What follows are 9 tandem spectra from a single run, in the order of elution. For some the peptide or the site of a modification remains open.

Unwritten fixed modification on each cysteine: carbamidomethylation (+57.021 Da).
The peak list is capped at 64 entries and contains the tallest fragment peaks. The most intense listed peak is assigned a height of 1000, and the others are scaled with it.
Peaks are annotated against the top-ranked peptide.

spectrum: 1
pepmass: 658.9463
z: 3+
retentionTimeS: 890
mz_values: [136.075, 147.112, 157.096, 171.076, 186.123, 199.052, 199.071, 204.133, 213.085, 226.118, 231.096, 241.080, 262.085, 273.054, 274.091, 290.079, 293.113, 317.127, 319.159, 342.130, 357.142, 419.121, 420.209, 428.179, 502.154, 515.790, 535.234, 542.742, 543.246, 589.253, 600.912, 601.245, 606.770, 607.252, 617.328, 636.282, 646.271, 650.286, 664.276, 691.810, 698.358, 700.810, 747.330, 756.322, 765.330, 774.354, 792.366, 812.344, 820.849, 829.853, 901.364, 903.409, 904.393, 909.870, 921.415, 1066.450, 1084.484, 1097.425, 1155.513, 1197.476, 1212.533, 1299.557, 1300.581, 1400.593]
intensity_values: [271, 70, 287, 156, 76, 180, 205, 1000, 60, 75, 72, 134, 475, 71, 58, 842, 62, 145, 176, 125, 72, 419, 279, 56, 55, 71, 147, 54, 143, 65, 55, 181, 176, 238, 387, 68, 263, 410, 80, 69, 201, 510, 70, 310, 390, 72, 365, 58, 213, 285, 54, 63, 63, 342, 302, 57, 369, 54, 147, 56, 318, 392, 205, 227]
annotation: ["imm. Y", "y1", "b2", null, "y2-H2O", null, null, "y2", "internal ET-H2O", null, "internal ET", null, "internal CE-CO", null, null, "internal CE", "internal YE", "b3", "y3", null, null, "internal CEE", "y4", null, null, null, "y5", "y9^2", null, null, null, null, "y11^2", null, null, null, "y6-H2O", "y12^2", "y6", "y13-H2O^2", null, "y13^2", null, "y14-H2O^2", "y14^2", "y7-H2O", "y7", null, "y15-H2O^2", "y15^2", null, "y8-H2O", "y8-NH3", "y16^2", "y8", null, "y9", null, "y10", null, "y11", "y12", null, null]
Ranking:
  GVCEETSGAYEKT(+27.99)DTDGK (confidence 90%)
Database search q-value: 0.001; Order taken from the database: G1-V2

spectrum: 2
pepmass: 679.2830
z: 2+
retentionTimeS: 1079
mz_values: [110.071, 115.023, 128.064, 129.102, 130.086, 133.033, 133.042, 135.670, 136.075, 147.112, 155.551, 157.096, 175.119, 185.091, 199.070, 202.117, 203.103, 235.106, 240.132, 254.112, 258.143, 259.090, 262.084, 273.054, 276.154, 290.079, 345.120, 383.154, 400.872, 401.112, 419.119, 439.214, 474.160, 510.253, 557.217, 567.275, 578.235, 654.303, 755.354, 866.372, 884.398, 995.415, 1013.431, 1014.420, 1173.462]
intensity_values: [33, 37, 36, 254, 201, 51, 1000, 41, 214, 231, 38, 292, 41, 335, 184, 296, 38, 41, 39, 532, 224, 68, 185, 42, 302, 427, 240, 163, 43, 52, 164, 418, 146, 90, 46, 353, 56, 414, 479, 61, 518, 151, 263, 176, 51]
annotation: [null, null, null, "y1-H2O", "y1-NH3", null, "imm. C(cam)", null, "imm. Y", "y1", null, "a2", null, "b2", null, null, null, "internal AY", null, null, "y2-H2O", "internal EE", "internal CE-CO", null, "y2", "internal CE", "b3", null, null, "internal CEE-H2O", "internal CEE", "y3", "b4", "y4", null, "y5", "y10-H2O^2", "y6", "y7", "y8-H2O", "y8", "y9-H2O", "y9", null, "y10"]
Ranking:
  (+27.99)-GVCEETSGAYEK (confidence 90%)
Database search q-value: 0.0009; Order taken from the database: G1-V2

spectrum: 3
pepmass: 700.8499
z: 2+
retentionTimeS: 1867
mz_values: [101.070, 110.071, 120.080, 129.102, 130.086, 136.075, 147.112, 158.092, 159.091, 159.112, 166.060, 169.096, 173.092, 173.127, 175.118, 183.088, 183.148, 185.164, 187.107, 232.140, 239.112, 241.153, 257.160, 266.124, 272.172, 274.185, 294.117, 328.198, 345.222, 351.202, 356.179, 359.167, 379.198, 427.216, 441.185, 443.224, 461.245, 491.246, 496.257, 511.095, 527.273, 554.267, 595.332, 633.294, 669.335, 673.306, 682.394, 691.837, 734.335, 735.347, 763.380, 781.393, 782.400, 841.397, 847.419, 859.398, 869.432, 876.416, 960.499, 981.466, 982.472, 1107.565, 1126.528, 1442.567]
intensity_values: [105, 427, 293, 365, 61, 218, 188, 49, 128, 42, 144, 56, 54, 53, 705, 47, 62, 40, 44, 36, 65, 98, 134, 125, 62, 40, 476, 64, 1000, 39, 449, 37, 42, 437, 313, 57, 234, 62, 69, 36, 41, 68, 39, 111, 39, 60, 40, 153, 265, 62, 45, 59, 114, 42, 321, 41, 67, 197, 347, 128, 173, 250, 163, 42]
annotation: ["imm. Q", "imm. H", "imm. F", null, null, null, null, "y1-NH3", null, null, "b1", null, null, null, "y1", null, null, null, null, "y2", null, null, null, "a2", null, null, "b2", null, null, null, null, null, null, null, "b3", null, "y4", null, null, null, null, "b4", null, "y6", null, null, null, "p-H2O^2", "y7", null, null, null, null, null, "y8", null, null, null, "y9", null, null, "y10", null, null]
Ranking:
  (+27.99)-HQFLLTGDTQGR (confidence 90%)
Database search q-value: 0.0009; Order taken from the database: G7-D8, T9-Q10

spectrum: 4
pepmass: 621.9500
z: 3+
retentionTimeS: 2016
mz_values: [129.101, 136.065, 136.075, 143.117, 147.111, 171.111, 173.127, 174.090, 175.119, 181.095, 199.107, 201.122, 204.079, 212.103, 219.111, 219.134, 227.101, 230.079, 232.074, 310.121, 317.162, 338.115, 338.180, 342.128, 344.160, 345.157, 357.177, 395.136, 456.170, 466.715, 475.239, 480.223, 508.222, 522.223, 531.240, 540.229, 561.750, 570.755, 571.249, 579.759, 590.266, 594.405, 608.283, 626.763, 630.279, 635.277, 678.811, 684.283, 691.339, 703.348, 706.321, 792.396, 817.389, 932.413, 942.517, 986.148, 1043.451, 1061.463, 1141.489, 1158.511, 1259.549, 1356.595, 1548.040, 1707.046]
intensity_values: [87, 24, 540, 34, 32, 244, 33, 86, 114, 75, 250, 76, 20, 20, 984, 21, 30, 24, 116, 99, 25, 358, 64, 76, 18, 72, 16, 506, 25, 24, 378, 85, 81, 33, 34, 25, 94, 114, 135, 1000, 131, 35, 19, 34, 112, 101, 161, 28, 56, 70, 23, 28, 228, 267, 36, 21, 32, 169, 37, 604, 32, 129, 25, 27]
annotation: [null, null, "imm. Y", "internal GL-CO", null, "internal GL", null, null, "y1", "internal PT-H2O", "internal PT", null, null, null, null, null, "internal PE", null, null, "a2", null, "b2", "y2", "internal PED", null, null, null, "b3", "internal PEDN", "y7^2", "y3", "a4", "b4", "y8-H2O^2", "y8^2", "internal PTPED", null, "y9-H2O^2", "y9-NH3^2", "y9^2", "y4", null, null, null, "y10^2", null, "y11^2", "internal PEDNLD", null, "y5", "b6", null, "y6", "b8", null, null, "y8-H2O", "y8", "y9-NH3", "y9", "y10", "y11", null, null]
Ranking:
  (+43.01)-YMGLPTPEDNLDHYR (confidence 90%)
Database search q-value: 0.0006; Order taken from the database: Y1-M2

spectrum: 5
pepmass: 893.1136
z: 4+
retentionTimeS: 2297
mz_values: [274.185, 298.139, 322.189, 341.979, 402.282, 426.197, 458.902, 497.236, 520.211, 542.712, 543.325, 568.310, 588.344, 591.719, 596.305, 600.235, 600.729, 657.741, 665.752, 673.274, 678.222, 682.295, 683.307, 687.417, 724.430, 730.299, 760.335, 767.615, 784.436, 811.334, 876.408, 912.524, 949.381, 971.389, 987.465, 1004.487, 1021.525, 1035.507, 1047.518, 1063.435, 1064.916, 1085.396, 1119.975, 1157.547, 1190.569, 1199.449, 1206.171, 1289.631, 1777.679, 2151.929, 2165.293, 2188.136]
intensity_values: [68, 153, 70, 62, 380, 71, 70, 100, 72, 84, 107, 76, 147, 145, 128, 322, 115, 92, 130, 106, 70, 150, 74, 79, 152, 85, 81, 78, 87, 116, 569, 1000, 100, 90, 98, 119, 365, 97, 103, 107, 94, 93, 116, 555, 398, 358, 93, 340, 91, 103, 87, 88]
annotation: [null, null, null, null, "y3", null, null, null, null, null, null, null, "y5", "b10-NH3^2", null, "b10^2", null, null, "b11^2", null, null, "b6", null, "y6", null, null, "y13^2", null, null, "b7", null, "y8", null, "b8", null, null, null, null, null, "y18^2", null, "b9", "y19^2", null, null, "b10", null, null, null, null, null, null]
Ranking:
  DGLCHVECNNMLNDFDDGDCCDPQVADVRK via the M+1 peak (confidence 90%)
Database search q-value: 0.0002; Order taken from the database: D1-V6, N13-D17, G18-D22, P23-Q24, A26-D27, V28-K30

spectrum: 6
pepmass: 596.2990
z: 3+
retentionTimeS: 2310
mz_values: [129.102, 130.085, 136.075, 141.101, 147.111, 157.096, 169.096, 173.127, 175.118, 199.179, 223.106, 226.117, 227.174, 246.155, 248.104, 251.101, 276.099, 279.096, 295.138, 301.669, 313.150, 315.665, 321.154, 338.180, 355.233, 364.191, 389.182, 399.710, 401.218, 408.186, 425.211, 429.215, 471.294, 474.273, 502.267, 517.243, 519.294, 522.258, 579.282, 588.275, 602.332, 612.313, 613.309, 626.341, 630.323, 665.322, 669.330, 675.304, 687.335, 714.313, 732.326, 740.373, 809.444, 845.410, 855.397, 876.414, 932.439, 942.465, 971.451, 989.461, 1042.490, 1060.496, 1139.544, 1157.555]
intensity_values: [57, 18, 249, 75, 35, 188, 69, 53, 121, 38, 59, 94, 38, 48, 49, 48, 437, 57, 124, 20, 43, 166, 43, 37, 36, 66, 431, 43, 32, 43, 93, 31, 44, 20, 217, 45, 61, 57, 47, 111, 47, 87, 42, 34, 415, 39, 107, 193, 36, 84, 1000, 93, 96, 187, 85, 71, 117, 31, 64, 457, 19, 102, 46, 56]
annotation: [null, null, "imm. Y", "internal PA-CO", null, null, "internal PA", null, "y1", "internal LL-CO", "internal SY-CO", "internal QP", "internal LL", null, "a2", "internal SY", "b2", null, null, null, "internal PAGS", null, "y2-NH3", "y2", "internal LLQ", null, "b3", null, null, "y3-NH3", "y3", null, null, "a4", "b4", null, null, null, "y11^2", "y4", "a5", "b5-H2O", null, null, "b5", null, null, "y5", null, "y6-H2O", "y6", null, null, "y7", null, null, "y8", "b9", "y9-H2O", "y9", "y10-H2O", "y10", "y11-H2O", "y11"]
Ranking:
  (+43.01)-TMLLQPAGSLGSYSYR (confidence 85%)
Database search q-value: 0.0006; Order taken from the database: T1-M2

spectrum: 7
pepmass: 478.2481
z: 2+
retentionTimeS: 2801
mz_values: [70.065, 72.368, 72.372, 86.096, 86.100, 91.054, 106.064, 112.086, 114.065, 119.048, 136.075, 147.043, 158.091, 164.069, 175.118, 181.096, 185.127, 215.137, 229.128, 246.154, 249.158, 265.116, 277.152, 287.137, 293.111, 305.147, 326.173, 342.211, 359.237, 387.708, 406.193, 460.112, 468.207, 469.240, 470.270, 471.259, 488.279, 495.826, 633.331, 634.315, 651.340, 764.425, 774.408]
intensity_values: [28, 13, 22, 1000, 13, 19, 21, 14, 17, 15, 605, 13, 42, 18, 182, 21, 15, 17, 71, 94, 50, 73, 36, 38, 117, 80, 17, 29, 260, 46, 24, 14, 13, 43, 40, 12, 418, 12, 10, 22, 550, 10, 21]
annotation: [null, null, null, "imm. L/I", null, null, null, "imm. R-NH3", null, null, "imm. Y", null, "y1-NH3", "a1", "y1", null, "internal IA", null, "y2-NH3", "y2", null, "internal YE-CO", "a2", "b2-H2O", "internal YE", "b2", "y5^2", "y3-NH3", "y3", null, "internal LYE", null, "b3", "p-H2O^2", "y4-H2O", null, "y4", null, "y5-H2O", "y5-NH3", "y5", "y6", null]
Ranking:
  (+27.99)-YLYEIAR (confidence 80%)

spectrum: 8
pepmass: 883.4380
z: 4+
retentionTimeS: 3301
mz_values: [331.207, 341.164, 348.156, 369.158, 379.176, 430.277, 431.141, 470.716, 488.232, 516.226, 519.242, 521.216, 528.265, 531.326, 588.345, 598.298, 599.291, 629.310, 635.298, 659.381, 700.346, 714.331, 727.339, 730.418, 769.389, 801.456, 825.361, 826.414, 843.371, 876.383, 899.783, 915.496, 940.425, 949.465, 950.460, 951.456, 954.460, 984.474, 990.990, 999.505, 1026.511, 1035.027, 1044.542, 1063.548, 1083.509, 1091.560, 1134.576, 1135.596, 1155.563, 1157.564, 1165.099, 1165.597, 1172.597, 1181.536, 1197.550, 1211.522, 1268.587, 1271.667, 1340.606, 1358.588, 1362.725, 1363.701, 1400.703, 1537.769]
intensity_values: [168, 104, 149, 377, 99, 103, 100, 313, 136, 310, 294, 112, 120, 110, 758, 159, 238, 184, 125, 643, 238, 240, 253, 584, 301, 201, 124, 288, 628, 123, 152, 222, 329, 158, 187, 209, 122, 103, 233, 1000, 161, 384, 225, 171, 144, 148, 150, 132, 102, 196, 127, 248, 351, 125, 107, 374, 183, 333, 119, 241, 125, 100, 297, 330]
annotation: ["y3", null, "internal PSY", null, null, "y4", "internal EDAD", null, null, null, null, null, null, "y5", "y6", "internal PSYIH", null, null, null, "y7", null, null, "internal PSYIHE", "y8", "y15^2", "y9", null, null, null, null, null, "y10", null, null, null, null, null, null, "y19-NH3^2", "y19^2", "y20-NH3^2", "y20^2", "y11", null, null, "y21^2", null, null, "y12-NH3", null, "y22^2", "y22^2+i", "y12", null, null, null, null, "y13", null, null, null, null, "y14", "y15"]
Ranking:
  ISVEDADEPPM(+15.99)FLAPSYIHEVQENAAAGTVVGR via the M+2 peak (confidence 55%)
  ISVEDADEP(+15.99)PMFLAPSYIHEVQENAAAGTVVGR via the M+2 peak (confidence 15%)
  ISVEDADEPP(+15.99)MFLAPSYIHEVQENAAAGTVVGR via the M+2 peak (confidence 15%)
Positional isomers that this scan does not fully resolve.

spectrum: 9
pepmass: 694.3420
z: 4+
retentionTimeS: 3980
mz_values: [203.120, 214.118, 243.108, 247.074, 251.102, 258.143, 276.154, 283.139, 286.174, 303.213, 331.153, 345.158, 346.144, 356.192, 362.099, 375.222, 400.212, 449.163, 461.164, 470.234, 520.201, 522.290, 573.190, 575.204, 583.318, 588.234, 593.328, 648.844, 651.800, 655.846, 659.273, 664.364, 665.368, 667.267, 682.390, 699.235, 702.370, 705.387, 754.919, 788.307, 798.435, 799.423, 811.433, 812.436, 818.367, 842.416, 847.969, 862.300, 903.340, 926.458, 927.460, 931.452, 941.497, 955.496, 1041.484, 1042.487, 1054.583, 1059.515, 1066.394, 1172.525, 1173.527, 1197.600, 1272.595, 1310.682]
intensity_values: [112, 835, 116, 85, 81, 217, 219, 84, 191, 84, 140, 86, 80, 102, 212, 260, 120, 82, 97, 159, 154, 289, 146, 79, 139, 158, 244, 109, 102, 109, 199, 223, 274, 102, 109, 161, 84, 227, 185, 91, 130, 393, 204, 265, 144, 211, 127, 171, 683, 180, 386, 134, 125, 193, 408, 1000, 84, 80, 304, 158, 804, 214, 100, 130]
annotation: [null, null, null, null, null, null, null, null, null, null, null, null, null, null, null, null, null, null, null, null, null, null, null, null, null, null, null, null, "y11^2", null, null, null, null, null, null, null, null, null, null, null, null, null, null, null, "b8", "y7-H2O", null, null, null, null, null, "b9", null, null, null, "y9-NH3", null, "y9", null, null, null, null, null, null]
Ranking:
  SMGGKEDLIWELLN(+0.98)QAQEHFGKDK (confidence 20%)
  SMGGKEDLIWELLNQ(+0.98)AQEHFGKDK (confidence 15%)
Positional isomers that this scan does not fully resolve.

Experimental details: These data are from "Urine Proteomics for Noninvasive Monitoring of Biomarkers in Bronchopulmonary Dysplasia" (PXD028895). This sample is of Homo sapiens origin. Recorded for this sample: material: urine; time: within 72 hours of birth; extract: MStern Blotting tryptic digest. For digestion, trypsin was used. Instrument: Q Exactive, HCD.